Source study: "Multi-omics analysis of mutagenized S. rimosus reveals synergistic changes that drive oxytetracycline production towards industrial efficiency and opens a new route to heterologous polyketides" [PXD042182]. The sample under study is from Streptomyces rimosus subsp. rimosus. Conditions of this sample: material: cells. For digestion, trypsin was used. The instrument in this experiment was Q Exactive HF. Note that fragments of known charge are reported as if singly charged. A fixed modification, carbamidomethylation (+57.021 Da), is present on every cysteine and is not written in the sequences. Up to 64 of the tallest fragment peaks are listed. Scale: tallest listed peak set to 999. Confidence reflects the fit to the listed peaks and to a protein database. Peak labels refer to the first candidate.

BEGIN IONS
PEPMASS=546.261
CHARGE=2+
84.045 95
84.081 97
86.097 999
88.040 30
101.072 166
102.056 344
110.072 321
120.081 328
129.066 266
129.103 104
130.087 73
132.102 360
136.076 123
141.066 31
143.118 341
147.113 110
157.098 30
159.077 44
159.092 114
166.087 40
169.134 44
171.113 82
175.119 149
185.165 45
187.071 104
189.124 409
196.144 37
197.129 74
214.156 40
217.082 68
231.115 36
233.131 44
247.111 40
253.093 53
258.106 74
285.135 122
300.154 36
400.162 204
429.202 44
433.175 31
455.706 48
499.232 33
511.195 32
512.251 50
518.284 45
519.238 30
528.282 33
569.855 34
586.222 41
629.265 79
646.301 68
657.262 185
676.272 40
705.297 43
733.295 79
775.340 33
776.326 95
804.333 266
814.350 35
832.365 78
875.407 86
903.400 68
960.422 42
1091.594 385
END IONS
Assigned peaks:
132.102	y(1) +L
189.124	y(2) +G
129.066	b(2) +AG
258.106	b(3) +E
657.262	b(6) +FDH
804.333	b(7) +F
903.400	b(8) +V
960.422	b(9) +G
171.113	y(2)-H2O
101.072	a(2)
629.265	a(6)
875.407	a(8)
129.103	internal VG-CO
157.098	internal VG
159.077	internal GE-CO
187.071	internal GE
253.093	internal DH
285.135	internal HF
400.162	internal FDH
499.232	internal DHFV
84.045	E-H2O immonium
86.097	L/I immonium
88.040	D immonium
102.056	E immonium
110.072	H immonium
120.081	F immonium
Assignment: AGEFDHFVGL
Chance of being right: 99%
Molecular formula: C51H70N12O15
Monoisotopic mass: 1090.5084 Da
Cleavages seen: 6 of 9
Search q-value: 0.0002
From protein: DUF397 domain-containing protein (SRIMR7_16875, A0ABY3Z0K1)
Organism: Streptomyces rimosus